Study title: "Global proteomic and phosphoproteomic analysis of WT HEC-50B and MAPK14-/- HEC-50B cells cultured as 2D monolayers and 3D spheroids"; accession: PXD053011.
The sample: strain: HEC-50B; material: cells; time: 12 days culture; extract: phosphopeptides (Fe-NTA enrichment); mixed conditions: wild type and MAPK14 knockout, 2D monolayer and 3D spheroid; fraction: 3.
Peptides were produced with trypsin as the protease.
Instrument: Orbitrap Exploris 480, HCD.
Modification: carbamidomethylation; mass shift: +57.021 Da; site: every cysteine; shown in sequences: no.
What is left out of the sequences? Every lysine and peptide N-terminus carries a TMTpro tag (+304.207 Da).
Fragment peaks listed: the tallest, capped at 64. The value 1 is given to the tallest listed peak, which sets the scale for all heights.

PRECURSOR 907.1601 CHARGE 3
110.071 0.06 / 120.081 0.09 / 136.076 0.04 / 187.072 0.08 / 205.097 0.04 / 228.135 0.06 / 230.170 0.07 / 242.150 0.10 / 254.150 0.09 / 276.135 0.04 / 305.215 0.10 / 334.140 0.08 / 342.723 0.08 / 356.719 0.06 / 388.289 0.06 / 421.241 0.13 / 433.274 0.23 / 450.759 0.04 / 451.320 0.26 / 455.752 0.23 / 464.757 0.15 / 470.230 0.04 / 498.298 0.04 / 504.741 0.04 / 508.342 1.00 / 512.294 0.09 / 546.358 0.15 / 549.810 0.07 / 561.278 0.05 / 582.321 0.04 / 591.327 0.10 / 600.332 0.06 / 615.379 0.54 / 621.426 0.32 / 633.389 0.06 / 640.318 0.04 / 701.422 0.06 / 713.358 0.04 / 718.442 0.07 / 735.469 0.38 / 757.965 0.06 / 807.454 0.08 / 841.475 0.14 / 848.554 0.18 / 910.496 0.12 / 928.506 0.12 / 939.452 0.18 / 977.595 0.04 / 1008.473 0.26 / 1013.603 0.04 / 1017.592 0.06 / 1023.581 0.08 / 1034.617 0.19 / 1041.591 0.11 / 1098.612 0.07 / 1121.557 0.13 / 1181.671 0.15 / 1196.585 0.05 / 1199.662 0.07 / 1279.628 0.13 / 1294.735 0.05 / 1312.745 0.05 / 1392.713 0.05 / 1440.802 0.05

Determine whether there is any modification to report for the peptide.
Yes, list phosphorylation on S3.

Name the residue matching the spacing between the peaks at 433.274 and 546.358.
The separation is 113.084, consistent with leucine or isoleucine (L/I) at residue mass 113.084.

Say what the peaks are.
- y(1), 451.320
- y(2), 508.342
- y(3), 621.426
- y(4), 735.469
- y(5), 848.554
- y(6), 977.595
- y(7), 1034.617
- b(1), 433.274
- b(2), 546.358
- b(3), 713.358
- b(5), 939.452
- b(8), 1196.585
- y(4)-NH3, 718.442
- y(7)-NH3, 1017.592
- b(3)-H3PO4, 615.379
- b(5)-H3PO4, 841.475
- b(6)-H3PO4, 928.506
- b(6)-H2O, 1008.473
- b(7)-H3PO4, 1041.591
- b(7)-H2O, 1121.557
- b(8)-H3PO4, 1098.612
- b(9)-H3PO4, 1199.662
- b(9)-H2O, 1279.628
- b(10)-H3PO4, 1312.745
- b(10)-H2O, 1392.713
- b(11)-H3PO4, 1440.802
- internal GE, 187.072
- internal FG, 205.097
- internal LN, 228.135
- internal LQ, 242.150
- internal QF, 276.135
- internal FGE, 334.140
- Imm-F, 120.081
- intact tag, 305.215

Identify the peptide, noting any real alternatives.
- QLS(+79.97)PESLGTLQFGELNLGK [confident, 99%]

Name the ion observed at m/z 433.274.
Peak at m/z 433.274, assigned b(1): the first residue (Q), charge 1+.

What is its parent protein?
Microtubule-associated protein 1A (MAP1A, P78559), residues 1216 to 1234.

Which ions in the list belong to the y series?
y1, y2, y3, y4, y5, y6 and y7.

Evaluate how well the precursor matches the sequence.
Theoretical m/z = 907.1570, thus error = +3.5 ppm.